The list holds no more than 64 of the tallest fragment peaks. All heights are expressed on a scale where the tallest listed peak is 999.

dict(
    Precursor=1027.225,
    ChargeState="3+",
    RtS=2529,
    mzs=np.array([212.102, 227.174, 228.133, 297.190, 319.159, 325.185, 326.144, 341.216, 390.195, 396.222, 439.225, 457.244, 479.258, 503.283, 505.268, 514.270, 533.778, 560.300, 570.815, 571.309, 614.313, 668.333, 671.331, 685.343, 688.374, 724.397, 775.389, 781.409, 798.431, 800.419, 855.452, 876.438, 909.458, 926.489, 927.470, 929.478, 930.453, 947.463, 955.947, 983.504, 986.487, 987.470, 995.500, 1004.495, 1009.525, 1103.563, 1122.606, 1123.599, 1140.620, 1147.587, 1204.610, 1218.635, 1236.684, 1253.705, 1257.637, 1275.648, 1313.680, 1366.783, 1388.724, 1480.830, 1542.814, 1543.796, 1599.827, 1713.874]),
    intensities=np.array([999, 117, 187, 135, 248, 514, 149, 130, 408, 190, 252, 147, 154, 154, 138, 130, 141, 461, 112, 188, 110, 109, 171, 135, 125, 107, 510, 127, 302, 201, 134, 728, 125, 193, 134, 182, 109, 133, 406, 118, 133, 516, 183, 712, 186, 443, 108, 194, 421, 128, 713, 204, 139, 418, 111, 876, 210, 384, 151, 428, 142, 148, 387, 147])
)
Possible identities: {"ALKEENIQTLLINPNIATVQTSQGLAD[Carbamidomethyl]K": "65%", "ALKEENIQTLLINPNIATVQTSQGLADK[Carbamidomethyl]": "10%"}
The peaks do not settle the modification site.
Neutral mass: 3078.653 Da
Fragment ions (top candidate): NP internal at 212.102, y12 at 1275.648, y8 at 876.438, y11 at 1204.610, y9 at 1004.495, y9-NH3 at 987.470, INP internal at 325.185, y7 at 775.389, y5 at 560.300, y10 at 1103.563, b13 at 1480.830, b10 at 1140.620, b11 at 1253.705, y3 at 390.195, y15 at 1599.827, b12 at 1366.783, b7 at 798.431, INPN internal at 439.225, y2 at 319.159, y15++ at 800.419, b10-NH3 at 1123.599, b8 at 926.489, PNIA internal at 396.222, b5 at 571.309, NI internal at 228.133, b9-H2O at 1009.525, y6-NH3 at 671.331, y4 at 503.283, y13 at 1388.724, NPN internal at 326.144, y16 at 1713.874, b11-NH3 at 1236.684, b9-H2O++ at 505.268, b6 at 685.343, y9-H2O at 986.487, b9++ at 514.270, LIN internal at 341.216, b7-NH3 at 781.409, b8-NH3 at 909.458, LL internal at 227.174, b10++ at 570.815, y12-H2O at 1257.637, b10-H2O at 1122.606

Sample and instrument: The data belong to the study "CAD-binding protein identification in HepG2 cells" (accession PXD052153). Derived from Homo sapiens. The digestion used trypsin. Peptides were fragmented with HCD and the spectra were recorded on Q Exactive.